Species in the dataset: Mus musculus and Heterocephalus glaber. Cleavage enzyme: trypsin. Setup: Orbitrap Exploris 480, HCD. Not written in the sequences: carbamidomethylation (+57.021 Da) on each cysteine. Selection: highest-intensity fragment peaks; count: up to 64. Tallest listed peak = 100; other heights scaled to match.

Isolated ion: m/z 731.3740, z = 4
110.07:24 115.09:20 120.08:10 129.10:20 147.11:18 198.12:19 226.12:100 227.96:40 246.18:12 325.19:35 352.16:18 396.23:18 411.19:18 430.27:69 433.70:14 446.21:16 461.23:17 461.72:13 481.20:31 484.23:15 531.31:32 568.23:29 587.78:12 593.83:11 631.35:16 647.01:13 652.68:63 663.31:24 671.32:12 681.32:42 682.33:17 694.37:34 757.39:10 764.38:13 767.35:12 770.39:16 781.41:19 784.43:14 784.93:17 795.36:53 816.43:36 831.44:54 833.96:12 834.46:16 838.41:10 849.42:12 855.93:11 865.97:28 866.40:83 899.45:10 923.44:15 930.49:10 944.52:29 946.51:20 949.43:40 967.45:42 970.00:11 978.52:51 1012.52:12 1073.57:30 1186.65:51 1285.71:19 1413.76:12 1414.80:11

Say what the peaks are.
  147.11 y1
  246.18 y2
  430.27 y4
  531.31 y5
  694.37 y6
  831.44 y7
  944.52 y8
  1073.57 y9
  1186.65 y10
  593.83 y10 2+
  396.23 y10 3+
  1285.71 y11
  1413.76 y12
  816.43 y14 2+
  865.97 y15 2+
  978.52 y17 2+
  652.68 y17 3+
  352.16 b3
  481.20 b4
  568.23 b5
  681.32 b6
  795.36 b7
  866.40 b8
  433.70 b8 2+
  967.45 b9
  484.23 b9 2+
  129.10 y1-H2O
  784.43 y14-CH4SO 2+
  833.96 y15-CH4SO 2+
  946.51 y17-CH4SO 2+
  970.00 y17-NH3 2+
  663.31 b6-H2O
  949.43 b9-H2O
  587.78 b11-H2O 2+
  838.41 a8
  198.12 int(PQ-CO)
  226.12 int(PQ)
  325.19 int(PQV)
  446.21 int(QVAM(ox))
  671.32 int(PQVAM(ox)Q)
  110.07 immonium H
  784.93 y14-CH4SO 2+ M+1
  834.46 y15-CH4SO 2+ M+1

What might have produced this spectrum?
VDHESLNATPQVAM(ox)QVLEIHYTPSVK 99%

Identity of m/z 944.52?
m/z 944.52 is identified as y8, representing the last 8 residues (IHYTPSVK), charge 1+.

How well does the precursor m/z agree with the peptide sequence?
Error +2.6 ppm vs. calculated m/z 731.3721.

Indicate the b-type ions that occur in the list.
b3, b4, b5, b6, b7, b8 and b9.